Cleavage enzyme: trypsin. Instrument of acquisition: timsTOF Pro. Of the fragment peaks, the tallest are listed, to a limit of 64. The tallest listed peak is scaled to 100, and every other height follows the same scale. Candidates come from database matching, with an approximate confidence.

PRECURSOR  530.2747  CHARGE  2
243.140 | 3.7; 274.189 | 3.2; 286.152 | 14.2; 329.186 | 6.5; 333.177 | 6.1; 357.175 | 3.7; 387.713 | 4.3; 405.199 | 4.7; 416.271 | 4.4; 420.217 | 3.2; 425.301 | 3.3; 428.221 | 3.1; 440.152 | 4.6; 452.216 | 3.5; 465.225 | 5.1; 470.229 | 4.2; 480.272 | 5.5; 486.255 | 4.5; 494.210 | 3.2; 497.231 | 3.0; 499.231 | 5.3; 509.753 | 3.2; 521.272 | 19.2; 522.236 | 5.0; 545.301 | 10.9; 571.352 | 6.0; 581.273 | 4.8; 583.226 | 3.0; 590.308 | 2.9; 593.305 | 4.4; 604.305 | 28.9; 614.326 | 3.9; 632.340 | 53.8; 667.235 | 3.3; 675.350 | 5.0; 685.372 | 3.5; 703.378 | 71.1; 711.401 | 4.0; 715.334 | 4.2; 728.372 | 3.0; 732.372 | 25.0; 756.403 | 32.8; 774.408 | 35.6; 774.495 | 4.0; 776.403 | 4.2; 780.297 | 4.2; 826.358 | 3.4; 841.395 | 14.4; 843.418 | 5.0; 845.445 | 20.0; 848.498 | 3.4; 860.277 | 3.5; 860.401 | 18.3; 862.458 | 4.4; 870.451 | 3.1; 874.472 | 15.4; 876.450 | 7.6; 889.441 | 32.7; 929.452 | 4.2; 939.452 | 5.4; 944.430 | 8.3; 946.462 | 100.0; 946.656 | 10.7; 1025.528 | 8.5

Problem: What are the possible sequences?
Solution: IGDAASEAAVR
How sure: 0.99

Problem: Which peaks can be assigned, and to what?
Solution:
274.189,y2
329.186,a4
357.175,b4
387.713,y8^2+
416.271,y4
428.221,b5
465.225,y10-17^2+
497.231,b6-18
521.272,precursor-18^2+
545.301,y5
614.326,y6-18
632.340,y6
685.372,y7-18
703.378,y7
715.334,b8
756.403,y8-18
774.408,y8
889.441,y9
929.452,y10-17
946.462,y10